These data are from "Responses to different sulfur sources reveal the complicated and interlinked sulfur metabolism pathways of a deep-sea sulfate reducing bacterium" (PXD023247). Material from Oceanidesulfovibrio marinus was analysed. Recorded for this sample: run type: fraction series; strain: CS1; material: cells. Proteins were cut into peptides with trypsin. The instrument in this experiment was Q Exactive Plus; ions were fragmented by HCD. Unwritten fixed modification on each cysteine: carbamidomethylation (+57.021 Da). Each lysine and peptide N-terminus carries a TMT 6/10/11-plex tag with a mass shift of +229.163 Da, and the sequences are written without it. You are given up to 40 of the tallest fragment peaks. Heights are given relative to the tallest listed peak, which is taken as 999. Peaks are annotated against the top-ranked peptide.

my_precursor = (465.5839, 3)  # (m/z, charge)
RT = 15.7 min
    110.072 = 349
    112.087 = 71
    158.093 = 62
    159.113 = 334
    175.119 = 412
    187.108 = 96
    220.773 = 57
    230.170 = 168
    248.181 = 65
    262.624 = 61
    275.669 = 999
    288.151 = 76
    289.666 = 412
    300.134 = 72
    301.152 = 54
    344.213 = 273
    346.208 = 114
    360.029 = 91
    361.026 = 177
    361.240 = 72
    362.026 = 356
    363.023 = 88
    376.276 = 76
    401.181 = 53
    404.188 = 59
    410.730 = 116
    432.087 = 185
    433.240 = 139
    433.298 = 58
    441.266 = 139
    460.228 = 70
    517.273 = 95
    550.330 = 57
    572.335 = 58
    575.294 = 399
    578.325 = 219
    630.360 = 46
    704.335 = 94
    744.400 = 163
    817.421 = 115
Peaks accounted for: y1 +R 175.12 | y4 +PW[Oxidation]T 575.29 | y4++ 288.15 | y5 +E 704.34 | y6 +L 817.42 | b1 +N 344.21 | b2 +P 441.27 | b3 +H 578.33 | b3++ 289.67 | b4++ +L 346.21 | b5++ +E 410.73 | y1-NH3 158.09 | y3-H2O 460.23 | a3 550.33 | internal PW[Oxidation] 300.13 | internal PW[Oxidation]T 401.18 | Imm-H 110.07 | Imm-R-NH3 112.09 | tag ion 230.17
ID: NPHLEPW[Oxidation]TR
Estimated confidence: 70%
Observed mass: 1393.730 Da